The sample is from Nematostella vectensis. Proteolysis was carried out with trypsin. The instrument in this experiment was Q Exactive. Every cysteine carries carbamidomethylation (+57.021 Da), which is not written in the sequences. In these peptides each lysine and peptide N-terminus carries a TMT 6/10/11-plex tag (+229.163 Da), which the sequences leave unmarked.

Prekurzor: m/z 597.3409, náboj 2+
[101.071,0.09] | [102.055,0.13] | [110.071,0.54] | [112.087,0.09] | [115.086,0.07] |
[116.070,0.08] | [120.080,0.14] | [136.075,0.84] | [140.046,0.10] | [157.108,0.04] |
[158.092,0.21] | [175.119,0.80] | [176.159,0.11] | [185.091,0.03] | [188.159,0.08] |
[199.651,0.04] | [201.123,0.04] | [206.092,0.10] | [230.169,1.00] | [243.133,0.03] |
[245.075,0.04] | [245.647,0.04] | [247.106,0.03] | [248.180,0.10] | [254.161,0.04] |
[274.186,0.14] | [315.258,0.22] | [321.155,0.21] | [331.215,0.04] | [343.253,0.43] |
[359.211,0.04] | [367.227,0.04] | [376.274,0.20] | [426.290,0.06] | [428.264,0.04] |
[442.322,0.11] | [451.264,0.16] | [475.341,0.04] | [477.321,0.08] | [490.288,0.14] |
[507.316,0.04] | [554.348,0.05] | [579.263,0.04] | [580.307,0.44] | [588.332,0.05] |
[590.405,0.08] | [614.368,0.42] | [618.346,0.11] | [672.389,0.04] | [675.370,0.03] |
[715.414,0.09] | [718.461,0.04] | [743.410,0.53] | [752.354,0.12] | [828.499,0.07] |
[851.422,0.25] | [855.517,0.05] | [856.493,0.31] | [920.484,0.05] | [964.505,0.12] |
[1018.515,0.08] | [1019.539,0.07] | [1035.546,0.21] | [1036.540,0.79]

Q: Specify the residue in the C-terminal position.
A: Residue: arginine (R).

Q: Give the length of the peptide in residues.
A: Residues: 8.

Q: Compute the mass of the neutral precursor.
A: 1192.667 Da. Working: subtract the proton mass 1.00728 from the m/z, then multiply by 2.

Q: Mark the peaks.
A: 175.119: y1 +R | 451.264: y3 +LY | 580.307: y4 +E | 752.354: y6 +GD | 851.422: y7 +V | 343.253: b1 +L | 442.322: b2 +V | 614.368: b4 +GD | 743.410: b5 +E | 856.493: b6 +L | 157.108: y1-18 | 158.092: y1-17 | 321.155: y2-17 | 315.258: a1 | 715.414: a5 | 828.499: a6 | 588.332: precursor-18(2+) | 243.133: int EL | 245.075: int DE | 102.055: E immonium | 112.087: R-17 immonium | 136.075: Y immonium | 230.169: cleaved tag

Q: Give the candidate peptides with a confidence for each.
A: LVGDELYR [confident]

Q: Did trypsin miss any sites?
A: No missed cleavages.

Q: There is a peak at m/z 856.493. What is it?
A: You are looking at b6 at m/z 856.493, which corresponds to the first 6 residues (LVGDEL), charge 1+.

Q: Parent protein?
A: Small ribosomal subunit protein mS35 mitochondrial conserved domain-containing protein (NEMVEDRAFT_v1g220979, A7T1L7), residues 290 to 297; the same sequence is also encoded elsewhere (other genes: 2).